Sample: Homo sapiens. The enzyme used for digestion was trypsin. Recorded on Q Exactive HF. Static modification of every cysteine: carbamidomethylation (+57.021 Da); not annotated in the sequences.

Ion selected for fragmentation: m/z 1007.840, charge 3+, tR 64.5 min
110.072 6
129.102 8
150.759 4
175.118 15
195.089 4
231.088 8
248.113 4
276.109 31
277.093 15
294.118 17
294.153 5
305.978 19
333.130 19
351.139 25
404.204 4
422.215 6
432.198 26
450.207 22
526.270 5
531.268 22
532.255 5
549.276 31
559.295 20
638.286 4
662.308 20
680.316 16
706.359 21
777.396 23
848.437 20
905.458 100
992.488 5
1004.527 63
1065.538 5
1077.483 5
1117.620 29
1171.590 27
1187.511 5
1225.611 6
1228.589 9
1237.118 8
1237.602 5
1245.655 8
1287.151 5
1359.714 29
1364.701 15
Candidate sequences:
1. (ac)-NHGVVMPDANKENTLNQLVGAAFGAAGQR [0.85]
Elemental formula: C128H205N41O42S
Cleavages seen: 17 of 28
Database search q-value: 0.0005
Source protein: Methylmalonate-semialdehyde/malonate-semialdehyde dehydrogenase [acylating], mitochondrial (ALDH6A1, Q02252)
Residues: 288-316
Species: Homo sapiens
Neutral mass: 3020.498 Da
Order not shown by the fragments: N1-H2, P7-D8, A9-N10, K11-L15, G24-Q28
Matched peaks: 110.072 immonium H | 175.118 y1+ | 195.089 internal HG | 276.109 b2-H2O+ | 277.093 b2-NH3+ | 294.118 b2+ | 294.153 internal HGV | 333.130 b3-H2O+ | 351.139 b3+ | 422.215 a4+ | 432.198 b4-H2O+ | 450.207 b4+ | 531.268 b5-H2O+ | 532.255 b5-NH3+ | 549.276 b5+ | 559.295 y6+ | 662.308 b6-H2O+ | 680.316 b6+ | 706.359 y7+ | 777.396 y8+ | 848.437 y9+ | 905.458 y10+ | 1004.527 y11+ | 1065.538 y21++ | 1077.483 b10+ | 1117.620 y12+ | 1171.590 y23++ | 1228.589 y24-NH3++ | 1237.118 y24++ | 1245.655 y13+ | 1287.151 b25-H2O++ | 1359.714 y14+ | 1364.701 y27++